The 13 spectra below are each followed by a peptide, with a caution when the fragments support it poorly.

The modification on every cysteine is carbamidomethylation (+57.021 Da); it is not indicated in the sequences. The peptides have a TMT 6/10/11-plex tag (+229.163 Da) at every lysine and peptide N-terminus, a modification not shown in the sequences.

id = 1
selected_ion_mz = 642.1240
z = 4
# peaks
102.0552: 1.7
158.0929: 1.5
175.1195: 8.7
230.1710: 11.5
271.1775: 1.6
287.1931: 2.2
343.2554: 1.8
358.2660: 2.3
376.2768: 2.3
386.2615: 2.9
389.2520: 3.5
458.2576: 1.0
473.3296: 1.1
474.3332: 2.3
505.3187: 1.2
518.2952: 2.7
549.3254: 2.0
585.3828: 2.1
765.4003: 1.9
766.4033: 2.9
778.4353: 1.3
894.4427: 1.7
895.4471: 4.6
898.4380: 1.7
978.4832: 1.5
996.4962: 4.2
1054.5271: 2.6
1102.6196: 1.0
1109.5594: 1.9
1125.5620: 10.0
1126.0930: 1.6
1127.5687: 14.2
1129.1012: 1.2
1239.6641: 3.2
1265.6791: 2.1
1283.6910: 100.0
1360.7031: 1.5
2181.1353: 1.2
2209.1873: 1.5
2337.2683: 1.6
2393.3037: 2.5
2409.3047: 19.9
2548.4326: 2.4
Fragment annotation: y1 +K 376.2768, b2 +NN 458.2576, y1-H2O 358.2660, y13-H2O++ 1102.6196, cleaved tag 230.1710
Rank 1: NNMQSGVNNTKKWK (low, 60%)
Neutral mass: 2564.467 Da

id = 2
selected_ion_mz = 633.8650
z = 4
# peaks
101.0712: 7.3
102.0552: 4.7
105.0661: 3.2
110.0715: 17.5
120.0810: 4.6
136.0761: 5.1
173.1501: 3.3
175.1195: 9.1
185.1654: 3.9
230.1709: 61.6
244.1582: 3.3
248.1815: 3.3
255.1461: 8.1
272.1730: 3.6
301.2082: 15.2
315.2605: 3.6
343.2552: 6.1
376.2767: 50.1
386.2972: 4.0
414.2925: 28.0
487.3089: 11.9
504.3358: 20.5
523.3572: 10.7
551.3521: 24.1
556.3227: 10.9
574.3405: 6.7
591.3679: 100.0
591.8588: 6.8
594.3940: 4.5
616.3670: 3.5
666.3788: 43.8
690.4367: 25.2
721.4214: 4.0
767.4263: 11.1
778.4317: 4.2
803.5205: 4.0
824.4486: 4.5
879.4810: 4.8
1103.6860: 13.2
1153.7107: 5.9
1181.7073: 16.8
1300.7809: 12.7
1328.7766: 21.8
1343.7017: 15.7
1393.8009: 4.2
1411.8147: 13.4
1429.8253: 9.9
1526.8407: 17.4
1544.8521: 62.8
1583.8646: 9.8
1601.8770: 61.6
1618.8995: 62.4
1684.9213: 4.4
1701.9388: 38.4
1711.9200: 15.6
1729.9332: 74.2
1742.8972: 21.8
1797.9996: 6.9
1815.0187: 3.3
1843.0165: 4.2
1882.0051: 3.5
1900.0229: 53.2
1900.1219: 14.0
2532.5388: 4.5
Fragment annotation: y1 +K 376.2767, y2 +Q 504.3358, y3 +S 591.3679, y4 +V 690.4367, y5 +L 803.5205, b1 +A 301.2082, b2 +L 414.2925, b3 +H 551.3521, b4 +D 666.3788, b5 +T 767.4263, b6 +G 824.4486, b7 +K 1181.7073, b8 +F 1328.7766, b9 +T 1429.8253, b10 +D 1544.8521, b11 +G 1601.8770, b12 +Q 1729.9332, b13 +L 1843.0165, y2-NH3 487.3089, y2-NH3++ 244.1582, y3-NH3 574.3405, b9-H2O 1411.8147, b10-H2O 1526.8407, b11-H2O 1583.8646, b12-H2O 1711.9200, a2 386.2972, a3 523.3572, a7 1153.7107, a8 1300.7809, a12 1701.9388, a13 1815.0187, immonium Q 101.0712, immonium H 110.0715, immonium F 120.0810, cleaved tag 230.1709
Rank 1: ALHDTGKFTDGQLVSQK (high, 99%)
Cleavages seen: 16 of 16
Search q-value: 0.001
From protein: Egl nine homolog 1 (EGLN1, Q9GZT9)
Neutral mass: 2531.431 Da

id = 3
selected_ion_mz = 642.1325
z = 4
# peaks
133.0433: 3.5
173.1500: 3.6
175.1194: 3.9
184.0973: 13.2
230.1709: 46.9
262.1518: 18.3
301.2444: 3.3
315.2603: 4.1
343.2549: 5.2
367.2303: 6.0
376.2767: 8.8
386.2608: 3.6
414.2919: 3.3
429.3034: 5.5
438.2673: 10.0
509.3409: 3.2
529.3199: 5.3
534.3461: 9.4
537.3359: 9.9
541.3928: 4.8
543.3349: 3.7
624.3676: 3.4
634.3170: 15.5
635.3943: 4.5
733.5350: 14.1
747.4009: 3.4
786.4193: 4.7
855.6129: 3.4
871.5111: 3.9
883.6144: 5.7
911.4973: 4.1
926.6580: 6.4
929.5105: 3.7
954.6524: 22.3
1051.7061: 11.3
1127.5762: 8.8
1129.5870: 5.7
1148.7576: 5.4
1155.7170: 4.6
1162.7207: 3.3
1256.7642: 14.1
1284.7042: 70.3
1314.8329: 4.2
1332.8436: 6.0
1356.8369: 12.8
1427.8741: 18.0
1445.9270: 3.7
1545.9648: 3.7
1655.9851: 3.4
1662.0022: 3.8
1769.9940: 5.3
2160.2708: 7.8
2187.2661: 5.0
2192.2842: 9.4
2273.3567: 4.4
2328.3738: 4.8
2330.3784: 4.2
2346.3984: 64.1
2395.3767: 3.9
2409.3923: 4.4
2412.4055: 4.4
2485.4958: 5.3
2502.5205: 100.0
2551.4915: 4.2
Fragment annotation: y1 +K 376.2767, y2 +K 733.5350, y6 1162.7207, b1 +I 343.2549, b2 +A 414.2919, b3 +E 543.3349, b5 +EN 786.4193, a1 315.2603, cleaved tag 230.1709
Rank 1: IAEENIM[Oxidation]KSNIDKK (fairly high, 90%)
Cleavages seen: 7 of 13
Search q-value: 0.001
From protein: Protein FAM50A (FAM50A, Q14320)
Neutral mass: 2564.501 Da

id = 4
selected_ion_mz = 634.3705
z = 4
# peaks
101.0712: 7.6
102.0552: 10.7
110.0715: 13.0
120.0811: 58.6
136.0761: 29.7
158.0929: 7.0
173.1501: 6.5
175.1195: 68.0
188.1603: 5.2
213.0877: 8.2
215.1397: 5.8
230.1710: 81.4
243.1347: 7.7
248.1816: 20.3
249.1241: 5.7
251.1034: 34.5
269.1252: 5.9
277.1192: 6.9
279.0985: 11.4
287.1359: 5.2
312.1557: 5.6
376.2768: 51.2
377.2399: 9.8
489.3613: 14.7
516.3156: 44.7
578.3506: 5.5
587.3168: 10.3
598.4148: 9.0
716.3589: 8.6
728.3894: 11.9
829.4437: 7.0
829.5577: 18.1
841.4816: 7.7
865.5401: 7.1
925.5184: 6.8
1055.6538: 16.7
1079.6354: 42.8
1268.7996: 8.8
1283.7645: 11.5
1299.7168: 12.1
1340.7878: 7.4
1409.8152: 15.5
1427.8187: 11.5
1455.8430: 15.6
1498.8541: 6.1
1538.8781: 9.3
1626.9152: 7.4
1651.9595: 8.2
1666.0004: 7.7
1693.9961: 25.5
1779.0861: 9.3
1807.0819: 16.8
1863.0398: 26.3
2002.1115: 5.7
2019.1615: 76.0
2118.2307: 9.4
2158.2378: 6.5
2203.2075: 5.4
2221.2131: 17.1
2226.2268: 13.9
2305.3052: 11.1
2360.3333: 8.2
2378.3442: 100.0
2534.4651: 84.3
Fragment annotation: y1 +R 175.1195, y4 +VLE 516.3156, y6 +PD 728.3894, y7 +L 841.4816, y11 1455.8430, y15 2158.2378, b1 +F 377.2399, b3 +MK 865.5401, b5 +VD 1079.6354, b9 1693.9961, b10 +L 1807.0819, b12 +PD 2019.1615, b13 +V 2118.2307, y1-NH3 158.0929, y2-NH3 287.1359, a9 1666.0004, a10 1779.0861, prec 2534.4651, internal PDV 312.1557, immonium E 102.0552, immonium F 120.0811, cleaved tag 230.1710
Rank 1: FMKVDGAKELPDVLER (high, 99%)
Cleavages seen: 8 of 15
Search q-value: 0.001
From protein: Prolyl endopeptidase (PREP, P48147)
Neutral mass: 2533.453 Da

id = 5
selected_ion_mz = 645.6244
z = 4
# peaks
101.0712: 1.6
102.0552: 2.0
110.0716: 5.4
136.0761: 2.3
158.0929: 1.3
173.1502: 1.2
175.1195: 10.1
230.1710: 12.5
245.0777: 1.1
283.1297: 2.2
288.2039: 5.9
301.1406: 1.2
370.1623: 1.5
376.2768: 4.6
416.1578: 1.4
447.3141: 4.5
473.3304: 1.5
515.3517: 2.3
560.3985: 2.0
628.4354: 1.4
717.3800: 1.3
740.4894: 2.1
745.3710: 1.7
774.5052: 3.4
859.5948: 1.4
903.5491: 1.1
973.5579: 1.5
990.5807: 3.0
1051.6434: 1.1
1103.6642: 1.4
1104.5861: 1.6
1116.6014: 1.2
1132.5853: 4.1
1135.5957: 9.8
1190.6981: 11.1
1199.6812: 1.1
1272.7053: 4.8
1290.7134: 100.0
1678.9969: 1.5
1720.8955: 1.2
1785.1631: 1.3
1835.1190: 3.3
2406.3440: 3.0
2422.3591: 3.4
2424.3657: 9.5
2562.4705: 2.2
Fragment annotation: y1 +R 175.1195, y5 859.5948, y11 1835.1190, b5 745.3710, b7 +PK 1199.6812, b11 1720.8955, y1-NH3 158.0929, y2-NH3 515.3517, y3-NH3 628.4354, a5 717.3800, immonium Q 101.0712, immonium E 102.0552, immonium Y 136.0761, cleaved tag 230.1710
Rank 1: NQGSEPKYTQELTLKR (fairly high, 90%)
Cleavages seen: 4 of 15
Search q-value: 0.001
From protein: Integrin alpha-6 (ITGA6, P23229)
Neutral mass: 2578.468 Da

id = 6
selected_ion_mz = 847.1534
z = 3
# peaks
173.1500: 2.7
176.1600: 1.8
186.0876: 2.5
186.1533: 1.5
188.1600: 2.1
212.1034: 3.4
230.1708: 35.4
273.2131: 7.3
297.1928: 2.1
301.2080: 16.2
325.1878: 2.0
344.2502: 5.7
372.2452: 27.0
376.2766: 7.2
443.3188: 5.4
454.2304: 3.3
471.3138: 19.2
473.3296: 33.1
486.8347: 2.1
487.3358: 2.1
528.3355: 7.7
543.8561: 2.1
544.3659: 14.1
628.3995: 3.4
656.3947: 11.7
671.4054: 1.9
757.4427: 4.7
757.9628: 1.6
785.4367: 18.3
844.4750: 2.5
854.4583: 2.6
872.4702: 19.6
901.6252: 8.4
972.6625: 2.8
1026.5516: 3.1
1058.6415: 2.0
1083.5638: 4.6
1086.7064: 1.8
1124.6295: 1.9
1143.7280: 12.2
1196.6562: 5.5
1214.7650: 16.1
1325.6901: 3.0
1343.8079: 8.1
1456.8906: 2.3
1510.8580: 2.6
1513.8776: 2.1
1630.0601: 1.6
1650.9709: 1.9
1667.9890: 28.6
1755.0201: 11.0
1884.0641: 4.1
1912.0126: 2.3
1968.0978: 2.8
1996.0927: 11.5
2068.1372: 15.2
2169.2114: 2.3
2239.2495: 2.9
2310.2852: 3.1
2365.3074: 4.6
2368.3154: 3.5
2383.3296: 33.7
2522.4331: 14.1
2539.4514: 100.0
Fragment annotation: y1 +K 376.2766, y2 +P 473.3296, y3 +A 544.3659, y4 +K 901.6252, y5 +A 972.6625, y5++ 486.8347, y6 +N 1086.7064, y6++ 543.8561, y7 +G 1143.7280, y8 +A 1214.7650, y9 +E 1343.8079, y10 +L 1456.8906, y13 +PGG 1667.9890, y14 +S 1755.0201, y15 +E 1884.0641, y19 2239.2495, b1 +A 301.2080, b2 +A 372.2452, b3 +V 471.3138, b4 +G 528.3355, b5 +Q 656.3947, b6 +E 785.4367, b7 +S 872.4702, b9 +PG 1026.5516, b10 +G 1083.5638, b11 +L 1196.6562, b12 +E 1325.6901, b17 1996.0927, y13-NH3 1650.9709, b7-H2O 854.4583, a1 273.2131, a2 344.2502, a3 443.3188, a5 628.3995, a6 757.4427, a7 844.4750, a17 1968.0978, prec 2539.4514, internal GQ 186.0876, internal PGG 212.1034, internal PGGL 325.1878, internal PGGLE 454.2304, cleaved tag 230.1708, y5++ isotope 487.3358
Rank 1: AAVGQESPGGLEAGNAKAPK (high, 99%)
Cleavages seen: 18 of 19
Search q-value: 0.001
From protein: Sister chromatid cohesion protein PDS5 homolog A (PDS5A, Q29RF7)
Neutral mass: 2538.438 Da

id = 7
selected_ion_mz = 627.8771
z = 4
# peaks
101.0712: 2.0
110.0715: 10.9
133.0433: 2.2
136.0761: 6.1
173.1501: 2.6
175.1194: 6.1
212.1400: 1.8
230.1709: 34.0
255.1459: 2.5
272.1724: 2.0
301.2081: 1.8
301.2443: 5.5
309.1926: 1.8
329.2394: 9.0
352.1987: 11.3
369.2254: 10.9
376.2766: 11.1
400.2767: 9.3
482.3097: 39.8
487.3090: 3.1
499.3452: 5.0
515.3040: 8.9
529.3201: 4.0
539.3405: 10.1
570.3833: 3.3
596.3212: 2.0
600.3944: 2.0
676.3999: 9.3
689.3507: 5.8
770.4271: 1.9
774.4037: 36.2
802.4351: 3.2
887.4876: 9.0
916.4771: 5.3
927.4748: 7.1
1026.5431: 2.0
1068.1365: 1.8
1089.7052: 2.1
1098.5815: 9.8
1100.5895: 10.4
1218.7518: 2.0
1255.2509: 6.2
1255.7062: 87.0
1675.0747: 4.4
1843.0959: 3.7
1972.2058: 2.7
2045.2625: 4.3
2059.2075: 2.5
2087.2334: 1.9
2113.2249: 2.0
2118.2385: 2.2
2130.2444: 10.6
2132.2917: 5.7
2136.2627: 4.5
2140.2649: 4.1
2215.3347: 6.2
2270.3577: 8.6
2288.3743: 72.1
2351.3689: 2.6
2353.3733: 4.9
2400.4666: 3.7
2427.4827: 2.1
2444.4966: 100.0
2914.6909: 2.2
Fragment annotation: y1 +K 376.2766, y5 1089.7052, y6 +E 1218.7518, y8 +VK 1675.0747, y11 +QLE 2045.2625, y12 +S 2132.2917, b5-CH4SO 770.4271, immonium Q 101.0712, cleaved tag 230.1709
Rank 1: M[Oxidation]SQLEVKEKELNK (fairly high, 90%)
Cleavages seen: 6 of 12
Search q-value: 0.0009
From protein: Desmoplakin (DSP, P15924)
Neutral mass: 2507.479 Da

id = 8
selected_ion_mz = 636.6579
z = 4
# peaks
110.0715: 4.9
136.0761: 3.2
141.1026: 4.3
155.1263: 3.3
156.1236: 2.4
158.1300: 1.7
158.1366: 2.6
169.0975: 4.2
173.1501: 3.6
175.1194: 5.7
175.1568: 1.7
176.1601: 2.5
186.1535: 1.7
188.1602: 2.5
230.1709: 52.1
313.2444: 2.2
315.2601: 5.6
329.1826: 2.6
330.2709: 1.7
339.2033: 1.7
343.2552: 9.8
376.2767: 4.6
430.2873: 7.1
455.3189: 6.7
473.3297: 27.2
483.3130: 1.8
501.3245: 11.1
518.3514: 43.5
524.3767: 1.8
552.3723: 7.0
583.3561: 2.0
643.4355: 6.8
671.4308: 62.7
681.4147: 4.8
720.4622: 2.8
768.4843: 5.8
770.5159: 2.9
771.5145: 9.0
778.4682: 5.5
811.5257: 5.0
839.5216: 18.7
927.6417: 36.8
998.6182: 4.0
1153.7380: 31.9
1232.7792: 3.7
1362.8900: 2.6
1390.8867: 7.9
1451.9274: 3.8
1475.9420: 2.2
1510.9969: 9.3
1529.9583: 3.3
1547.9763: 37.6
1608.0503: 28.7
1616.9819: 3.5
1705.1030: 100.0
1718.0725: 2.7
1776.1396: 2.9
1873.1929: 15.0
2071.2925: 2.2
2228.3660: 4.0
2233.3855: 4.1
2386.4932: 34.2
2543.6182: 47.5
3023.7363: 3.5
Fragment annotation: y1 +K 376.2767, y2 +P 473.3297, b2 +TV 430.2873, b12 2071.2925, y2-H2O 455.3189, y5-NH3 811.5257, prec 2543.6182, cleaved tag 230.1709
Rank 1: TVVCKQKALELLPK (low, 60%)
Neutral mass: 2542.602 Da

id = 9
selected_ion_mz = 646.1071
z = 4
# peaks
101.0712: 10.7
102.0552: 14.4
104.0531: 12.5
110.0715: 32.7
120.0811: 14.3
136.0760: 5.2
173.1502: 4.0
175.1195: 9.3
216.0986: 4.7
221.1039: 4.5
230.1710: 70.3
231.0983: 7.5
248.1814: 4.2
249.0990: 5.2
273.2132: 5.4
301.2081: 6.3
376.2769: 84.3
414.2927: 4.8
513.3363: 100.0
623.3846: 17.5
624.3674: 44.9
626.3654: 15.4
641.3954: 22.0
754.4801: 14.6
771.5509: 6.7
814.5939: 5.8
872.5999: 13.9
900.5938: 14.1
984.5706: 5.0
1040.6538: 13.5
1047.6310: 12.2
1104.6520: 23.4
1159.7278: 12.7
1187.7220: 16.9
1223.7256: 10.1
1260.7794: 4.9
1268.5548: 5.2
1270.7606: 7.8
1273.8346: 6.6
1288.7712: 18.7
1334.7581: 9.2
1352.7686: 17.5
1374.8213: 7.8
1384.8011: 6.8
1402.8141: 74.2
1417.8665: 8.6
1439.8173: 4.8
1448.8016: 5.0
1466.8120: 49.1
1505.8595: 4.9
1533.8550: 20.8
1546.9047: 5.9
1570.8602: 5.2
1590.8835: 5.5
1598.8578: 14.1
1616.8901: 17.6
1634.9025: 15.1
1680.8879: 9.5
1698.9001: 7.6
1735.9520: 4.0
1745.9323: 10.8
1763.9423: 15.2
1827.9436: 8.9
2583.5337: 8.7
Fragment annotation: y1 +K 376.2769, y2 +H 513.3363, y3 +Q 641.3954, y4 +I 754.4801, y6 +TE 984.5706, b1 +A 301.2081, b2 +I 414.2927, b3 +K 771.5509, b4 +E 900.5938, b5 +M[Oxidation] 1047.6310, b6 +G 1104.6520, b7++ +F 626.3654, b8 +T 1352.7686, b9 +N 1466.8120, b11 +MT 1698.9001, b12 +E 1827.9436, y3-H2O 623.3846, y3-NH3 624.3674, b6-CH4SO 1040.6538, b7-CH4SO 1187.7220, b8-CH4SO 1288.7712, b8-H2O 1334.7581, b9-CH4SO 1402.8141, b9-H2O 1448.8016, b10-CH4SO 1533.8550, b11-CH4SO 1634.9025, b11-H2O 1680.8879, b12-CH4SO 1763.9423, a1 273.2132, a4 872.5999, internal TN 216.0986, internal TE 231.0983, immonium Q 101.0712, immonium E 102.0552, immonium M 104.0531, immonium H 110.0715, immonium F 120.0811, cleaved tag 230.1710
Rank 1: AIKEM[Oxidation]GFTNMTEIQHK (high, 99%)
Cleavages seen: 15 of 15
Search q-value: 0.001
From protein: ATP-dependent RNA helicase DDX18 (DDX18, Q9NVP1)
Neutral mass: 2580.399 Da

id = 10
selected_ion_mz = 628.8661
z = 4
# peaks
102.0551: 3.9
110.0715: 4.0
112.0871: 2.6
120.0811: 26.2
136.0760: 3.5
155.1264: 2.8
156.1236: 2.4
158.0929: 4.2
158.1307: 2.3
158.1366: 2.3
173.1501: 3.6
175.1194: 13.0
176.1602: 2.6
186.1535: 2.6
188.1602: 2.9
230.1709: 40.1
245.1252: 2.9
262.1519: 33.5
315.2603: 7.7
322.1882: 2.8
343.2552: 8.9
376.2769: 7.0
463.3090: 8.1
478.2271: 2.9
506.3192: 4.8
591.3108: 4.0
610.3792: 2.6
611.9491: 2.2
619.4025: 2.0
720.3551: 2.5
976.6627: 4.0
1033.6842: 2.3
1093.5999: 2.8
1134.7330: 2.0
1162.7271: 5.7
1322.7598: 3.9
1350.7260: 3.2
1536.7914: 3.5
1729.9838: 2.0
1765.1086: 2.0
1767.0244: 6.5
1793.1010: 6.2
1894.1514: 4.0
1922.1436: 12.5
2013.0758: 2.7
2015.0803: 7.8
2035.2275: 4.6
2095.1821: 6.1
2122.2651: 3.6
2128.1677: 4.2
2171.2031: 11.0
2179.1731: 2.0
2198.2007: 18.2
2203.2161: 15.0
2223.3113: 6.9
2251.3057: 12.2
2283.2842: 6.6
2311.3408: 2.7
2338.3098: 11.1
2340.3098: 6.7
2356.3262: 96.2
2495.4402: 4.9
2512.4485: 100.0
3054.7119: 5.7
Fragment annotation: y1 +R 175.1194, y2 +S 262.1519, y4 +SE 478.2271, y5 +I 591.3108, y6 +E 720.3551, y9 +CLK 1350.7260, y11 +GE 1536.7914, b1 +I 343.2552, b2 +Y 506.3192, b3 +L 619.4025, b4 +K 976.6627, b5 +G 1033.6842, b6 +E 1162.7271, b7 +C 1322.7598, b9 +LK 1793.1010, b10 +E 1922.1436, b11 +I 2035.2275, b12 +S 2122.2651, b13 +E 2251.3057, y1-NH3 158.0929, y2-NH3 245.1252, a1 315.2603, a6 1134.7330, a9 1765.1086, a10 1894.1514, a13 2223.3113, prec 2512.4485, immonium E 102.0551, immonium R-NH3 112.0871, immonium Y 136.0760, cleaved tag 230.1709
Rank 1: IYLKGECLKEISESR (high, 99%)
Cleavages seen: 13 of 14
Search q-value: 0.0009
From protein: Nucleosome-remodeling factor subunit BPTF (BPTF, Q12830)
Neutral mass: 2511.435 Da

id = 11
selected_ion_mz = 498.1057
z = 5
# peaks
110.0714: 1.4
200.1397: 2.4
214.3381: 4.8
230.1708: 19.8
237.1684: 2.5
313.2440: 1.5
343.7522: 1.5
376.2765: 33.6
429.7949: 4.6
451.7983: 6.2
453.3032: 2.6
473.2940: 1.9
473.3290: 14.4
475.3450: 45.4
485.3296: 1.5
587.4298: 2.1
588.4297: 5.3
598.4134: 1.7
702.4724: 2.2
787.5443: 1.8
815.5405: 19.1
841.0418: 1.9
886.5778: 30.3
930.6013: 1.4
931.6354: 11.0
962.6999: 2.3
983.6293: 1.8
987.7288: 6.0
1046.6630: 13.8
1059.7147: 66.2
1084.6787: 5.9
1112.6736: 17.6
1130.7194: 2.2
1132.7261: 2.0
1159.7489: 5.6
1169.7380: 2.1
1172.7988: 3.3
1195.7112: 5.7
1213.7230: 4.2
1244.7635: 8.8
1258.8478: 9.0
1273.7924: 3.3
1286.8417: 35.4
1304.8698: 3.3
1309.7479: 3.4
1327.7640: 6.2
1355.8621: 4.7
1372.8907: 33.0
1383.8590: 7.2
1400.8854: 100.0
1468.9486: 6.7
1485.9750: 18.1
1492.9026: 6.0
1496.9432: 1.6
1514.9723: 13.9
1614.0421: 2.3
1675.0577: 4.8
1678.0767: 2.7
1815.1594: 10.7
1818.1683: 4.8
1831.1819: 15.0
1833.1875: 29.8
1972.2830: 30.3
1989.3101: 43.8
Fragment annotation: y1 +K 376.2765, y2 +P 473.3290, y2++ 237.1684, y4 +KT 931.6354, y5 +D 1046.6630, y6 +I 1159.7489, y7 +N 1273.7924, b1 +K 587.4298, b2++ +V 343.7522, b3 +E 815.5405, b4 +A 886.5778, b5 +P 983.6293, b6 +E 1112.6736, b7 +T 1213.7230, b8 +N 1327.7640, b7-H2O 1195.7112, b8-H2O 1309.7479, a3 787.5443, a6 1084.6787, cleaved tag 230.1708
Rank 1: KVEAPETNIDKTPK (high, 99%)
Cleavages seen: 12 of 13
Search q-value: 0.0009
From protein: Zinc finger CCCH domain-containing protein 11A (ZC3H11A, O75152)
Neutral mass: 2485.492 Da

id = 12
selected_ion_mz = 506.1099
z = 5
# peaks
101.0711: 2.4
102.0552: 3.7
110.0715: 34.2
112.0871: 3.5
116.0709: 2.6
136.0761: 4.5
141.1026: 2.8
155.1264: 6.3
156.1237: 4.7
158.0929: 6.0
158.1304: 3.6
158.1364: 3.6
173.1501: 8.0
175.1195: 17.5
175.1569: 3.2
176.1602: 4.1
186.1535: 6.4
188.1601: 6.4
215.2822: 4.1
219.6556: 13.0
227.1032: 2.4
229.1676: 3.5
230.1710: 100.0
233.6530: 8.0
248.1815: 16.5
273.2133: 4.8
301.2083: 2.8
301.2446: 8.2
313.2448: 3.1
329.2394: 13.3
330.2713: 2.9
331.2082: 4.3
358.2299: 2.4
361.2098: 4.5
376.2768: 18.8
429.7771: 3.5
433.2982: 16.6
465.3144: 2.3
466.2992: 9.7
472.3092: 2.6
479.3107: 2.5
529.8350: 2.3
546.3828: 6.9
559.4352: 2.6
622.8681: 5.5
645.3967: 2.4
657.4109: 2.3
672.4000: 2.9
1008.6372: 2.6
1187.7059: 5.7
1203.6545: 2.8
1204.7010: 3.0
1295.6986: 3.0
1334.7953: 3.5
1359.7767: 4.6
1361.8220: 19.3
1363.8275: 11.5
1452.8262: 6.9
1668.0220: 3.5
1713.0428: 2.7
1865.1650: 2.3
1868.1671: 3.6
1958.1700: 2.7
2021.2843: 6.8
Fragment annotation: y1 +K 376.2768, y2 +G 433.2982, y3 +L 546.3828, b1 +V 329.2394, b2 +H 466.2992, b2++ 233.6530, b6 1008.6372, b10 1668.0220, y4-H2O 657.4109, a1 301.2446, internal GGK 472.3092, immonium Q 101.0711, immonium E 102.0552, immonium H 110.0715, cleaved tag 230.1710
Rank 1: VHAGGKSSQKSPELGK (fairly high, 90%)
Cleavages seen: 7 of 15
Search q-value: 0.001
From protein: Zinc finger protein 629 (ZNF629, Q9UEG4)
Neutral mass: 2525.513 Da

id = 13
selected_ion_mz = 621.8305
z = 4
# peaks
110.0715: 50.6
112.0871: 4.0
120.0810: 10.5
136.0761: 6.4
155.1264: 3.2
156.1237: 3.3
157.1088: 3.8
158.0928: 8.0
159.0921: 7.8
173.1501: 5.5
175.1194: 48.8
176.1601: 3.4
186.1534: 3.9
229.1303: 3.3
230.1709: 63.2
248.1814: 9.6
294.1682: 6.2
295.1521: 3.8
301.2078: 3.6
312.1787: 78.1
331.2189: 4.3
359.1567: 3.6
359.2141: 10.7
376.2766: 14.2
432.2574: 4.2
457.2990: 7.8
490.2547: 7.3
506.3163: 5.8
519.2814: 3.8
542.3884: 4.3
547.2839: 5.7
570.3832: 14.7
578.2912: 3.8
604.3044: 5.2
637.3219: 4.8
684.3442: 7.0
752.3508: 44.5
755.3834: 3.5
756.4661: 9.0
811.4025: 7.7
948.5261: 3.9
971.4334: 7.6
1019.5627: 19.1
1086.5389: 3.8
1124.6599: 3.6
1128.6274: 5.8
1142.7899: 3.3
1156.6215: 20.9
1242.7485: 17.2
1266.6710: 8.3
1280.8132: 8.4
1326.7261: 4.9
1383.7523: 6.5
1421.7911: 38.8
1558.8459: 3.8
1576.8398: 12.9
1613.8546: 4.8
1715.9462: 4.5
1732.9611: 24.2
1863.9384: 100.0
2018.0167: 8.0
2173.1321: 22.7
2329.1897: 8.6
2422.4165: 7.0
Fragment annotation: y1 +R 175.1194, y2 +H 312.1787, y10 1732.9611, b1 +E 359.2141, b2 +M 490.2547, b3 +F 637.3219, b4 +D 752.3508, b12 2173.1321, y1-H2O 157.1088, y1-NH3 158.0928, y2-H2O 294.1682, y2-NH3 295.1521, y10-NH3 1715.9462, a1 331.2189, immonium H 110.0715, immonium R-NH3 112.0871, immonium F 120.0810, immonium Y 136.0761, cleaved tag 230.1709
Rank 1: EMFDPAEKYKMDHR (fairly high, 90%)
Cleavages seen: 6 of 13
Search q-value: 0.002
From protein: Caspase-6 (CASP6, P55212)
Neutral mass: 2483.293 Da

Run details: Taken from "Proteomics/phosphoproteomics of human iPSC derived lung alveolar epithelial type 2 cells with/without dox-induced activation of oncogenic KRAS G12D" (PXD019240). Organism: Homo sapiens. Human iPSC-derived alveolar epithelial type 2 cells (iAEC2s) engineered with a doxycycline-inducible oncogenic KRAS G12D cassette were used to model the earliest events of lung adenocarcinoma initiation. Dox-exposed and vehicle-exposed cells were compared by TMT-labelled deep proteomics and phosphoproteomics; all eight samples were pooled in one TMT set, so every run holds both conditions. Protease: trypsin. Which instrument? Q Exactive HF-X. The software merged each recognised isotope cluster into one peak at charge 1.